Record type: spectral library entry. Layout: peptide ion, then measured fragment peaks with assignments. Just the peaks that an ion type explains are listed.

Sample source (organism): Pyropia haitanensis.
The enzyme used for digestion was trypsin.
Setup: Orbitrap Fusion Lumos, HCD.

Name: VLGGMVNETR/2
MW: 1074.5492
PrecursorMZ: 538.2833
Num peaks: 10
175.117 3 y1
185.162 32 a2
213.159 6 b2
214.116 4 internal VN
276.162 4 y2
519.248 9 y4
749.358 5 y6
806.377 6 y7
863.407 100 y8
976.482 14 y9
Conf.: 99%

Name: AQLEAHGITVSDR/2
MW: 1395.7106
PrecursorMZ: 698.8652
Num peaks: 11
175.118 36 y1
200.102 76 b2
442.738 21 y8^2+
577.294 25 y5
690.366 28 y6
747.406 100 y7
820.430 19 b8
884.465 71 y8
955.497 41 y9
1084.541 60 y10
1197.645 47 y11
Conf.: 99%

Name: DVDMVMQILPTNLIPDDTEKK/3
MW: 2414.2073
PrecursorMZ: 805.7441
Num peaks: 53
187.108 45 a2
214.155 5 internal QI-CO
215.103 17 b2
219.080 5 internal DM-CO
242.151 5 internal QI
247.076 11 internal DM
258.147 2 internal EK
260.107 26 internal MQ
275.209 4 y2
295.141 2 internal PTN-H2O
313.151 8 internal PTN
328.115 2 internal PDD
330.131 68 b3
346.145 11 internal VDM
355.234 4 internal QIL
359.176 10 y6-H2O^2+
373.191 20 internal MQI
416.708 4 y7^2+
426.237 14 internal LPTN
461.172 20 b4
472.260 3 internal VMQI
486.272 3 internal MQIL
505.293 6 y4
539.320 12 internal PTNLI
558.203 7 internal PDDTE
560.238 11 b5
603.303 3 y5-NH3
620.323 9 y5
677.351 2 y12-NH3^2+
685.863 11 y12^2+
691.287 2 b6
718.331 5 y6-NH3
735.346 3 y6
742.405 6 y13^2+
742.910 7 y13^2+ 13C
814.389 7 y7-H2O
819.328 4 b7
832.405 100 y7
853.960 2 y15-H2O^2+
928.486 2 y16^2+
932.417 6 b8
945.490 17 y8
1045.511 3 b9
1058.575 6 y9
1172.615 7 y10
1243.600 2 b11
1256.643 3 y11-NH3
1273.662 4 y11
1352.705 6 y12-H2O
1353.675 6 y12-NH3
1370.711 76 y12
1483.788 15 y13
1596.855 5 y14
Conf.: 99%

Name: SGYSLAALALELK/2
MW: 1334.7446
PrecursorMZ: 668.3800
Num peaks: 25
129.102 6 y1-H2O
130.086 8 y1-NH3
136.075 100 imm Y
147.113 14 y1
201.123 8 internal SL
223.107 6 internal YS-CO
243.134 6 internal LE
251.102 8 internal YS
256.165 9 internal LAA
260.198 14 y2
308.123 22 b3
314.173 5 internal ALE
327.203 10 internal AALA
371.233 8 y3-H2O
377.147 16 b4-H2O
389.241 13 y3
395.158 14 b4
427.254 7 internal LALE
502.318 13 y4
573.361 25 y5
686.442 24 y6
757.483 49 y7
828.520 100 y8
941.597 32 y9
1028.633 51 y10
Conf.: 99%

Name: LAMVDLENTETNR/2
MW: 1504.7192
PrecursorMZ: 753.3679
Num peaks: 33
157.133 12 a2
175.120 6 y1
185.129 29 b2
201.124 2 internal DL-CO
203.121 16 internal MV-CO
229.121 1 internal DL
231.116 6 internal MV
289.162 3 y2
316.170 20 b3
328.187 2 internal VDL
346.146 11 internal MVD
373.184 2 y3-NH3
387.241 4 a4
390.214 7 y3
415.242 2 b4
417.185 3 internal AMVD
519.252 4 y4
530.264 5 b5
620.302 10 y5
716.339 2 y6-H2O
717.319 6 y6-NH3
734.347 29 y6
845.385 6 y7-H2O
846.372 7 y7-NH3
863.389 47 y7
976.473 39 y8
1074.480 10 y9-NH3
1091.501 100 y9
1172.565 3 y10-H2O
1190.571 47 y10
1304.591 2 y11-NH3
1321.614 21 y11
1392.639 6 y12
Conf.: 99%